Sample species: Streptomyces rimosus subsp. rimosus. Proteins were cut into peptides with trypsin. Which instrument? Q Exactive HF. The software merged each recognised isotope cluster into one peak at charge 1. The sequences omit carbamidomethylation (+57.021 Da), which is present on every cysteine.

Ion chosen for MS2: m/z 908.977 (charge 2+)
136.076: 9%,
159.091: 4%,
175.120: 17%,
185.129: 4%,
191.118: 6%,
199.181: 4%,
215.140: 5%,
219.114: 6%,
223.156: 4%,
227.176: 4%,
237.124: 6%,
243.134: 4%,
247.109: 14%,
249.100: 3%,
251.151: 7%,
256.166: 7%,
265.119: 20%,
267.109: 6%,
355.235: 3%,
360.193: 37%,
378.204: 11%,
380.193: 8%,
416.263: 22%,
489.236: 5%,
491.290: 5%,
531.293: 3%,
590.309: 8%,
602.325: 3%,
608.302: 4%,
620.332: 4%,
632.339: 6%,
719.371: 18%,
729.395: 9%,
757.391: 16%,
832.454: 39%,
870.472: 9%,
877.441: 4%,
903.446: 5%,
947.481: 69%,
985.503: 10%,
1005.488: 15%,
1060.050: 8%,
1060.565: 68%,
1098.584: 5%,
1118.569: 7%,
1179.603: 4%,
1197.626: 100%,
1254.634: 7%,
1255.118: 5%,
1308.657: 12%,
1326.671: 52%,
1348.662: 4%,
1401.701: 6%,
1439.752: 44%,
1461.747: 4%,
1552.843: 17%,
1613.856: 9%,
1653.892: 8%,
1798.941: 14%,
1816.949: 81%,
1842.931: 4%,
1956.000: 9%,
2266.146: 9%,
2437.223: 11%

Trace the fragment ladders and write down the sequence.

The precursor m/z of 908.977 at charge 2+ translates to a neutral mass of 1815.939 Da.

y series, reading in from the C-terminus, initial value water plus a proton (19.018):
y1 175.120: +156.102 = R
y3 416.263: +241.143 = perhaps L/I + Q (order unknown)
y4 531.293: +115.030 = D
y5 632.339: +101.046 = T
y6 719.371: +87.032 = S
y7 832.454: +113.083 = L/I
y8 947.481: +115.027 = D
y9 1060.565: +113.084 = L/I
y10 1197.626: +137.061 = H
y11 1326.671: +129.045 = E
y12 1439.752: +113.081 = L/I
y13 1552.843: +113.091 = L/I
y14 1653.892: +101.049 = T
Going from the last y ion to the whole peptide (MH+): 163.05 = Y

The b-ion series, read from the N-terminus, with a start of 1.007 (one proton):
b2 265.119: +264.112 = perhaps T + Y (order unknown)
b3 378.204: +113.085 = L/I
b4 491.290: +113.086 = L/I
b5 620.332: +129.042 = E
b6 757.391: +137.059 = H
b7 870.472: +113.081 = L/I
b8 985.503: +115.031 = D
b9 1098.584: +113.081 = L/I
b ion 1401.701: +303.117 = perhaps M(+15.99) + R (order unknown)
Step from the final b ion to the whole peptide (MH+ - H2O): 397.24 = residues not identified by this step

Partial sequence: YTLLEHLDLSTD[gap 241.143]R. Mass does not tell L from I, so L stands for either.

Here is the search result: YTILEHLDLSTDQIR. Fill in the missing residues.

Gap 241.143 -> QI (241.143)
Calculated mass 1815.937 Da; observed 1815.939 Da.

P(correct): 99%
Interpreted peaks: 1197.63 y_10, 1816.95 p, 947.48 y_8, 1060.57 y_9, 1326.67 y_11, 1439.75 y_12, 832.45 y_7, 360.19 b_3-H2O, 416.26 y_3, 265.12 b_2, 719.37 y_6, 1552.84 y_13, 175.12 y_1, 757.39 b_6, 247.11 b_2-H2O, 1308.66 y_11-H2O, 378.20 b_3, 985.50 b_8, 729.40 a_6, 136.08 imm(Y), 870.47 b_7, 1653.89 y_14, 590.31 y_10-H2O 2+, 380.19 internal LEH, 251.15 internal HL, 237.12 a_2, 632.34 y_5, 267.11 internal EH, 1401.70 b_12, 215.14 internal TI, 491.29 b_4, 1098.58 b_9, 227.18 internal IL, 223.16 internal HL-CO, 620.33 b_5, 243.13 internal LE, 199.18 internal IL-CO, 249.10 internal EH-H2O, 602.33 b_5-H2O, 531.29 y_4